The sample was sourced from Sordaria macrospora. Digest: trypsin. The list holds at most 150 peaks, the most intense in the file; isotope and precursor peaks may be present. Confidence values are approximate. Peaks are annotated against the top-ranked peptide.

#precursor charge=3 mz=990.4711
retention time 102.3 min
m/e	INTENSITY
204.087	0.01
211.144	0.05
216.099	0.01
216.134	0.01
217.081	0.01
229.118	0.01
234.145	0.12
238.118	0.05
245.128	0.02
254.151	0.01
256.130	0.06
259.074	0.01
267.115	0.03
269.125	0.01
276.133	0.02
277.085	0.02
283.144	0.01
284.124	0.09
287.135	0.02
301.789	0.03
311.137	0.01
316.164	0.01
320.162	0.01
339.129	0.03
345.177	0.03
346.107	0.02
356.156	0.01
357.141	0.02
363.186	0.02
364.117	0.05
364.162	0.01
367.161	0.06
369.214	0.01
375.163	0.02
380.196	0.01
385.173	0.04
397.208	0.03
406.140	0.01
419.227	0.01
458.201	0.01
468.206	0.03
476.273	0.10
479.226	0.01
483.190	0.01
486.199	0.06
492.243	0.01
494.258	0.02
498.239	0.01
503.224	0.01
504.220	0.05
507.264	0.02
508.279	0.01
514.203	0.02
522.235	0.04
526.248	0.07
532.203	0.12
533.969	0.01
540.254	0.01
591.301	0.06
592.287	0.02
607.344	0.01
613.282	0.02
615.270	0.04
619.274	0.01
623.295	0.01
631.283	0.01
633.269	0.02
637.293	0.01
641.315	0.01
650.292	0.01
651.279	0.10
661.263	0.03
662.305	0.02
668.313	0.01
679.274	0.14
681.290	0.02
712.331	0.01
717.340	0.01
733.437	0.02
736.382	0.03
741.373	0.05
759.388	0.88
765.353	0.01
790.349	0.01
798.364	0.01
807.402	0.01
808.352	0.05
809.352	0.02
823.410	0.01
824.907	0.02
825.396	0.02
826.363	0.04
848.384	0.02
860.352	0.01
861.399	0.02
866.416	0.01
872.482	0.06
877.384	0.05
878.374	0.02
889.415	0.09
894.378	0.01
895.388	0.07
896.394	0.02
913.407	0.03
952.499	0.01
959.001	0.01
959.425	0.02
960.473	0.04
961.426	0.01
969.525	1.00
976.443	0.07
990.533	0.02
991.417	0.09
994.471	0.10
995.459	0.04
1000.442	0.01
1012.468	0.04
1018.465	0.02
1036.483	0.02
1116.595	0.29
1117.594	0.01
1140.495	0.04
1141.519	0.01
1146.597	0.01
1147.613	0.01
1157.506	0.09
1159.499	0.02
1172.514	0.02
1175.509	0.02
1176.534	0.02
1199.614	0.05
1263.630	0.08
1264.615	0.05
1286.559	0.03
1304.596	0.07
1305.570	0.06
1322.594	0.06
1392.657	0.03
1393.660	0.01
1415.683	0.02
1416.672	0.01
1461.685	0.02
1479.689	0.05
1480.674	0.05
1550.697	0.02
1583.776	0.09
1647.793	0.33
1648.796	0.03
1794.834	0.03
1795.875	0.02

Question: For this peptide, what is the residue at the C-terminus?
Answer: K (lysine).

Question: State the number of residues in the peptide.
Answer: Residue count: 27.

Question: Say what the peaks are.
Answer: internal PL (211.144), b2 (216.099), y2-H2O (216.134), internal SE (217.081), internal DL (229.118), y2 (234.145), internal PAS-H2O (238.118), internal FP (245.128), internal PAS (256.130), internal EM[Oxidation]-H2O (259.074), b3-H2O (269.125), internal EM[Oxidation] (277.085), internal YF-CO (283.144), internal PAD (284.124), b3 (287.135), internal YF (311.137), internal FPA (316.164), y3-H2O (345.177), internal SEM[Oxidation]-H2O (346.107), b4-H2O (356.156), b4-NH3 (357.141), y3 (363.186), internal SEM[Oxidation] (364.117), y7++ (380.196), internal PASE (385.173), internal LPAD (397.208), y4 (476.273), internal YFPA (479.226), internal PLPAD (494.258), b5-H2O (503.224), internal VYFP (507.264), internal PADLE (526.248), internal PASEM[Oxidation] (532.203), y5 (591.301), internal PLPADL (607.344), internal PADLES (613.282), b6-H2O (650.292), b6-NH3 (651.279), b6 (668.313), internal PASEM[Oxidation]F (679.274), y7-H2O (741.373), y7 (759.388), b8-H2O (808.352), b8-H2O M+1 (809.352), b8 (826.363), y8 (872.482), y16-NH3++ (889.415), b9-H2O (895.388), b9-H2O M+1 (896.394), b9 (913.407), y9-NH3 (952.499), y9 (969.525), b10-H2O (994.471), b10-NH3 (995.459), b10 (1012.468), y10 (1116.595), y10 M+1 (1117.594), b11-H2O (1157.506), y11 (1263.630), b12-H2O (1304.596), b12-NH3 (1305.570), b12 (1322.594), y12 (1392.657), y12 M+1 (1393.660), y13-H2O (1461.685), y13 (1479.689), y15 (1647.793), y15 M+1 (1648.796), y16 (1794.834)

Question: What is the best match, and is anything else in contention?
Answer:
1. QSASFFGTSVYFPASEM[Oxidation]FPLPADLESK - very strong

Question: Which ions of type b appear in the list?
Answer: b2, b3, b6, b8, b9, b10 and b12.